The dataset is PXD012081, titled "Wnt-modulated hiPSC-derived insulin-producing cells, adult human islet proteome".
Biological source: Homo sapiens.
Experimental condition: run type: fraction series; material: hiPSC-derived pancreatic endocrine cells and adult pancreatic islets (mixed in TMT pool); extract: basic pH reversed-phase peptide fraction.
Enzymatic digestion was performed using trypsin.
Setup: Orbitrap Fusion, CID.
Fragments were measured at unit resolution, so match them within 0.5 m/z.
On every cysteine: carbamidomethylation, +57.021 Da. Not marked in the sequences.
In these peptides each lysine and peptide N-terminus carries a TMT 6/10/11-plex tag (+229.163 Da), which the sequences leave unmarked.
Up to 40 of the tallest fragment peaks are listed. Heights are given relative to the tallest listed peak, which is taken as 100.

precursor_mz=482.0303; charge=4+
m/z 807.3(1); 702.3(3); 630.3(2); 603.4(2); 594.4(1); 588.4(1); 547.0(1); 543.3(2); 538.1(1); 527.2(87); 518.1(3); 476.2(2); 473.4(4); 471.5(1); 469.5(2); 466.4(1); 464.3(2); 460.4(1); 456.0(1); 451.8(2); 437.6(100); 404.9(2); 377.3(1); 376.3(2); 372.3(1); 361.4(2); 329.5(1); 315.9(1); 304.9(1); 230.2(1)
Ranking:
1) LAGHLSEDPRFPK, 0.99
Modifications: only the fixed ones | Formula: C82[13C]8H143N21[15N]2O23 | Calculated mass: 1924.0936 Da | Bonds covered: 3 of 12 | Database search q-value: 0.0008 | Protein match: Sulfhydryl oxidase 2 (QSOX2, Q6ZRP7) | Protein positions: 515-527 | Measured neutral mass: 1924.092 Da | Order not shown by the fragments: L1-L5, S6-D8, P9-F11, P12-K13
Annotated peaks: 361.4: b5^2+, 437.6: y5^2+, 473.4: y2, 518.1: b8-H2O^2+, 527.2: b8^2+